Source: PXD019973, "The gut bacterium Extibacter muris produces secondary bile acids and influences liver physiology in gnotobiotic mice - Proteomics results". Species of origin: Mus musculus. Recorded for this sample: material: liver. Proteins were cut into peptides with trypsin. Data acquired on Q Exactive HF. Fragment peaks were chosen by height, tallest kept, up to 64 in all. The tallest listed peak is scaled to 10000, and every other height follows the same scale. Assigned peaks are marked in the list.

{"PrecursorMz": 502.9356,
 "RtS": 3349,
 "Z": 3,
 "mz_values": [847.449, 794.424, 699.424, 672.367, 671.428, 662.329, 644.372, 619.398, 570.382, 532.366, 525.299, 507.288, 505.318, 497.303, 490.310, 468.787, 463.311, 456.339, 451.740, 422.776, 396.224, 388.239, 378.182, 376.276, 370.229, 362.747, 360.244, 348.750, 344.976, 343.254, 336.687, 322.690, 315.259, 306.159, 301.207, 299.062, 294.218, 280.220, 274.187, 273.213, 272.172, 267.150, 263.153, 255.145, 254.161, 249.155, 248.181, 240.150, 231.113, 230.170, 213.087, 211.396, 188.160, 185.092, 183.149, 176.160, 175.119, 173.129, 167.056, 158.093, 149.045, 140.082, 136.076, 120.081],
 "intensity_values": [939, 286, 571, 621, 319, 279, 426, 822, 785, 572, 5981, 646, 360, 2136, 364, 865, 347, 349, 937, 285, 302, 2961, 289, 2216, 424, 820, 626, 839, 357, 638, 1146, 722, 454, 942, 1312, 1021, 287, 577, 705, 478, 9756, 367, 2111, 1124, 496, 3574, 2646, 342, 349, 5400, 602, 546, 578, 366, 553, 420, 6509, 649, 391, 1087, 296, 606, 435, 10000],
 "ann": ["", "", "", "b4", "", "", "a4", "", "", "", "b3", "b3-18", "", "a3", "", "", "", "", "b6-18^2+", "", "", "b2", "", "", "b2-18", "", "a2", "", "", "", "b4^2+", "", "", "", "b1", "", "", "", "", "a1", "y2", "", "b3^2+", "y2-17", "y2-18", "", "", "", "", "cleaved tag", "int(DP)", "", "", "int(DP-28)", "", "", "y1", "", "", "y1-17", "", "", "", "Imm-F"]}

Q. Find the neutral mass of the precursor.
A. Taking the proton mass 1.00728 off the m/z and then multiplying by 3 gives 1505.785 Da.

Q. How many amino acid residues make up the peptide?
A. Its length is 11 residues.

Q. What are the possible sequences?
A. (+229.16)-ASHFFTVTDPR
Est. probability: 99%
Also possible: -

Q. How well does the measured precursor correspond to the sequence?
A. The computed m/z is 502.9349; the error is therefore +1.3 ppm.

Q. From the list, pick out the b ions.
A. b1, b2, b3 and b4.